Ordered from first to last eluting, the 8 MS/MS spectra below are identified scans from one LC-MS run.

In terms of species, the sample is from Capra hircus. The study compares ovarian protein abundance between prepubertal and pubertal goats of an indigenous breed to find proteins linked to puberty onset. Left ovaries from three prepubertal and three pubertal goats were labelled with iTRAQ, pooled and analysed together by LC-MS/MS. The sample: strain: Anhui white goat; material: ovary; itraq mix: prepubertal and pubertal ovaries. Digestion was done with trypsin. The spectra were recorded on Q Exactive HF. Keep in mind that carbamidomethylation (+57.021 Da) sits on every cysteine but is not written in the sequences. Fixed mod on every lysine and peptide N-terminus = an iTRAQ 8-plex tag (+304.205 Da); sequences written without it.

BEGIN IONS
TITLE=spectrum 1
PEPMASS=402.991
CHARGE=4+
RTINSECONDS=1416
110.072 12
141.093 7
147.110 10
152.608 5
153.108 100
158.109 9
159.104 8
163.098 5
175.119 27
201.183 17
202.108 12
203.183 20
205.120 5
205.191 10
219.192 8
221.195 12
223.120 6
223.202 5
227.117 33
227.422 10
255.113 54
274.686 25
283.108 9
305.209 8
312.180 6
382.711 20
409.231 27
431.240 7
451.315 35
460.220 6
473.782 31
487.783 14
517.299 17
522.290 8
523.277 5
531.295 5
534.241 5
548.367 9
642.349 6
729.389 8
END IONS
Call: SSERPLSPK
Match probability: 0.98
Mods: only the fixed ones
Intensity explained: 21%
Peak annotations: y(1) +K 451.315 | y(2) +P 548.367 | y(2)²⁺ 274.686 | b(4)²⁺ 382.711 | b(5)²⁺ +P 431.240 | b(6)²⁺ +L 487.783 | b(7)²⁺ +S 531.295 | b(7)-H2O²⁺ 522.290 | intact tag 305.209

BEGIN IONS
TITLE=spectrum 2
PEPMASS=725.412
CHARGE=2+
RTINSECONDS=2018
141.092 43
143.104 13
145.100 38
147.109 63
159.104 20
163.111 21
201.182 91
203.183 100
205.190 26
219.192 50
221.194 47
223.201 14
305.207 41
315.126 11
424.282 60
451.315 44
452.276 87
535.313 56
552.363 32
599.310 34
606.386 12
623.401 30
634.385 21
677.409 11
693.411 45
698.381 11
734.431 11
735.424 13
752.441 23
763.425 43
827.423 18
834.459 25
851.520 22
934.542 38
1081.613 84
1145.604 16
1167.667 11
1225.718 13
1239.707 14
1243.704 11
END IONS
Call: FM[Oxidation]VEATK
Match probability: 0.99
Mods: oxidation on M2
Intensity explained: 42%
Peak annotations: y(1) +K 451.315 | y(2) +T 552.363 | y(3) +A 623.401 | y(4) +E 752.441 | b(1) +F 452.276 | b(2) +M[Oxidation] 599.310 | b(3) +V 698.381 | b(4) +E 827.423 | y(4)-H2O 734.431 | y(6)-CH4SO 934.542 | b(2)-CH4SO 535.313 | b(3)-CH4SO 634.385 | b(4)-CH4SO 763.425 | b(5)-CH4SO 834.459 | a(1) 424.282 | prec-CH4SO²⁺ 693.411

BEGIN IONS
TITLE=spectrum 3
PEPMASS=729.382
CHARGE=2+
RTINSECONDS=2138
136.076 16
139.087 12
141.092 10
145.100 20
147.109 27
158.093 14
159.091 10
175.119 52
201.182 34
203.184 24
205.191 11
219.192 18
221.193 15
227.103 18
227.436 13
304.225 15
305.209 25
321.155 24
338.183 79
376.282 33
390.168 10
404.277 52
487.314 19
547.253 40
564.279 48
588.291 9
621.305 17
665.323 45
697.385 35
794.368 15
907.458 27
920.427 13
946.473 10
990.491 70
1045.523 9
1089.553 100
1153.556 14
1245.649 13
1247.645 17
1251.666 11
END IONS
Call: VM[Oxidation]LETPEYR
Match probability: 0.99
Mods: oxidation on M2
Intensity explained: 55%
Peak annotations: y(1) +R 175.119 | y(2) +Y 338.183 | y(4) +PE 564.279 | y(5) +T 665.323 | y(6) +E 794.368 | y(7) +L 907.458 | b(1) +V 404.277 | y(1)-NH3 158.093 | y(2)-NH3 321.155 | y(4)-NH3 547.253 | y(8)-CH4SO 990.491 | a(1) 376.282 | prec-CH4SO²⁺ 697.385 | int PE 227.103 | int M[Oxidation]LE 390.168 | imm(Y) 136.076

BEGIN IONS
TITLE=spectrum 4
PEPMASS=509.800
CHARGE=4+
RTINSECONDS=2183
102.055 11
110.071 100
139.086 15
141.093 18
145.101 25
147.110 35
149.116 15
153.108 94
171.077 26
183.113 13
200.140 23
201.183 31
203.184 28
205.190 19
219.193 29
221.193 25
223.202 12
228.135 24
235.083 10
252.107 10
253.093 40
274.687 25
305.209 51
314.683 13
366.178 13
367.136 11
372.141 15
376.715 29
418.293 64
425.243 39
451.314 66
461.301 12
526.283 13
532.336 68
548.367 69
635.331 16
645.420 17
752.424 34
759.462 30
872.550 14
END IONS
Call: INLNLIHDHNPK
Match probability: 0.99
Mods: only the fixed ones
Intensity explained: 44%
Peak annotations: y(1) +K 451.314 | y(2) +P 548.367 | y(2)²⁺ 274.687 | y(6)²⁺ 526.283 | b(1) +I 418.293 | b(2) +N 532.336 | b(3) +L 645.420 | b(4) +N 759.462 | b(5) +L 872.550 | int DHN 367.136 | imm(H) 110.071 | intact tag 305.209

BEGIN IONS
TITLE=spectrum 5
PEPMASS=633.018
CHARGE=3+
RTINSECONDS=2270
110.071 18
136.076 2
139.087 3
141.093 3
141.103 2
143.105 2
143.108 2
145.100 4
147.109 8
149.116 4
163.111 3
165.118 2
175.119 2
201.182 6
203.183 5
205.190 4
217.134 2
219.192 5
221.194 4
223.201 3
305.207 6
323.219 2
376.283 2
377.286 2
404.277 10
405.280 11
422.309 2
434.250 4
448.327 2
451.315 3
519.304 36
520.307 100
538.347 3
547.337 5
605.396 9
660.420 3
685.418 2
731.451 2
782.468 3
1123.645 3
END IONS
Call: ELLACSHPFSK
Match probability: 0.90
Mods: only the fixed ones
Intensity explained: 15%
Peak annotations: y(1) +K 451.315 | y(2) +S 538.347 | y(3) +F 685.418 | y(4) +P 782.468 | b(1) +E 434.250 | b(2) +L 547.337 | b(3) +L 660.420 | b(4) +A 731.451 | imm(H) 110.071

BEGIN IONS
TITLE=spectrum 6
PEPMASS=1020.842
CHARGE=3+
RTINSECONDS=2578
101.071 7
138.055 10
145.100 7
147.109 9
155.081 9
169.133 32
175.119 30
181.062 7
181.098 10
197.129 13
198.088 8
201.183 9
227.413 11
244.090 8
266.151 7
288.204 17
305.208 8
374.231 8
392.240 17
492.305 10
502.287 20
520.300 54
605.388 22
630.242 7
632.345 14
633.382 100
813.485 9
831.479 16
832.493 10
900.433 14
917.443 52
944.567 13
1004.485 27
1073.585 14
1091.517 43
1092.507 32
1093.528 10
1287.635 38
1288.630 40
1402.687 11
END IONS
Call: SQLPTLEQDGGTQNPVSSPGMSQELR
Match probability: 0.90
Mods: only the fixed ones
Intensity explained: 77%
Peak annotations: y(1) +R 175.119 | y(2) +L 288.204 | y(5) +SQE 632.345 | y(8) +PGM 917.443 | y(9) +S 1004.485 | y(10) +S 1091.517 | y(12) +PV 1287.635 | b(1) +S 392.240 | b(2) +Q 520.300 | b(3) +L 633.382 | b(5) +PT 831.479 | b(6) +L 944.567 | y(8)-NH3 900.433 | b(2)-H2O 502.287 | b(5)-H2O 813.485 | a(2) 492.305 | a(3) 605.388 | int PG 155.081 | int PV-CO 169.133 | int PV 197.129 | int QD 244.090 | imm(Q) 101.071 | y(12)+i 1288.630

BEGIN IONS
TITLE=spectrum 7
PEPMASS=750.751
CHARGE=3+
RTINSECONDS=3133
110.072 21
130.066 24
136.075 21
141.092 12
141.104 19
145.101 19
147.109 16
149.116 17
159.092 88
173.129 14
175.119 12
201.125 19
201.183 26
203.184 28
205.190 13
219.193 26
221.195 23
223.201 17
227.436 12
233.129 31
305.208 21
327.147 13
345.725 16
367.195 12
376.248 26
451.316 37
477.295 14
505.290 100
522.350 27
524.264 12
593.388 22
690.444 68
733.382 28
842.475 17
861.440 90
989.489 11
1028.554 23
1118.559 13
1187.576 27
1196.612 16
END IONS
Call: AEPMQWASLELPAAK
Match probability: 0.99
Mods: only the fixed ones
Intensity explained: 56%
Peak annotations: y(1) +K 451.316 | y(2) +A 522.350 | y(3) +A 593.388 | y(4) +P 690.444 | y(4)²⁺ 345.725 | b(1) +A 376.248 | b(2) +E 505.290 | b(4) +PM 733.382 | b(5) +Q 861.440 | b(7) +WA 1118.559 | b(8)-H2O 1187.576 | a(2) 477.295 | int SL-CO 173.129 | int SL 201.125 | imm(W) 159.092

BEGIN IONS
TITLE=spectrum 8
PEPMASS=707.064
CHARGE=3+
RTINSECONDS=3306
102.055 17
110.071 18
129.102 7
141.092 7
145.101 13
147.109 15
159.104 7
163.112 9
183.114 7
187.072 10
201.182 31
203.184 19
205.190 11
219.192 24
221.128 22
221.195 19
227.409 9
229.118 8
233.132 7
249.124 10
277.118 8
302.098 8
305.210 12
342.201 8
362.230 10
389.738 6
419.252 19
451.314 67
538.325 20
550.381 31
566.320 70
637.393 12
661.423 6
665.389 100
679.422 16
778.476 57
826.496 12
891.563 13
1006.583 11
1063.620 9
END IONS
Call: GGFVLLDGETFEVK
Match probability: 0.99
Mods: only the fixed ones
Intensity explained: 73%
Peak annotations: y(1) +K 451.314 | y(2) +V 550.381 | y(3) +E 679.422 | y(4) +F 826.496 | b(1) +G 362.230 | b(2) +G 419.252 | b(3) +F 566.320 | b(4) +V 665.389 | b(5) +L 778.476 | b(6) +L 891.563 | b(7) +D 1006.583 | b(8) +G 1063.620 | y(3)-H2O 661.423 | a(3) 538.325 | a(4) 637.393 | int GE 187.072 | int TF-CO 221.128 | int LD 229.118 | int TF 249.124 | int FE 277.118 | int DGE 302.098 | int LLD 342.201 | imm(E) 102.055 | intact tag 305.210